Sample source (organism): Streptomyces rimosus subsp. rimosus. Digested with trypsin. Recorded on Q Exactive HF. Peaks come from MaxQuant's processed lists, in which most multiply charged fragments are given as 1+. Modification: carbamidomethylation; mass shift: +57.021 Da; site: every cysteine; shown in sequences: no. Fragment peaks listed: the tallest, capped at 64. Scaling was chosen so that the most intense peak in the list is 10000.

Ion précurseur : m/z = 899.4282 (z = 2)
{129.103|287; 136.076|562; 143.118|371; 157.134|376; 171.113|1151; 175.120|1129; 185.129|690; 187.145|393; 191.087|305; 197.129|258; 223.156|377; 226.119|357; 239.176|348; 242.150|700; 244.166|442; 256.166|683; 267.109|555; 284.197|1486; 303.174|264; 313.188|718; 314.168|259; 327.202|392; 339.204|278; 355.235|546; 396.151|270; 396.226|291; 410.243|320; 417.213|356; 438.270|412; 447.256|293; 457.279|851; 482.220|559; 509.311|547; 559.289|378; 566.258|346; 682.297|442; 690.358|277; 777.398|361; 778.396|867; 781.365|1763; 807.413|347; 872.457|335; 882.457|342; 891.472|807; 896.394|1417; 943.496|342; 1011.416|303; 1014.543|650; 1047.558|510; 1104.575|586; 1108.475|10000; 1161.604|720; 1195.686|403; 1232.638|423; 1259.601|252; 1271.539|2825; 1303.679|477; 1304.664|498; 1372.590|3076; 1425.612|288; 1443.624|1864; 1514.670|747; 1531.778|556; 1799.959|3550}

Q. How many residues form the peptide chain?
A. It has 16 residues.

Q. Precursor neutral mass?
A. 1796.842 Da, obtained as 2 × (m/z − 1.00728).

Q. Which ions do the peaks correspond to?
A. y(9) (1108.475), y(11) (1372.590), y(10) (1271.539), y(12) (1443.624), y(6) (781.365), b(3) (284.197), y(7) (896.394), b(2) (171.113), y(1) (175.120), y(13) (1514.670), internal AI (185.129), internal AIA (256.166), imm. Y (136.076), y(3) (482.220), b(6)-H2O (509.311), b(4) (355.235), y(5) (682.297), internal AIAA (327.202), internal AI-CO (157.134), a(2) (143.118), y(8) (1011.416), y(12)-H2O (1425.612)

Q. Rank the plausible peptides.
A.
1. VAIAATYPDDVAECFR (confidence 0.99)

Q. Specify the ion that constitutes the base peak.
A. Ion: y(9). m/z: 1108.475. Corresponds to the last 9 residues (PDDVAECFR), charge 1+.

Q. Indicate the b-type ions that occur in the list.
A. b2, b3 and b4.

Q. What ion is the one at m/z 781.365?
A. The identity of the m/z 781.365 peak is y(6): the last 6 residues (VAECFR), charge 1+.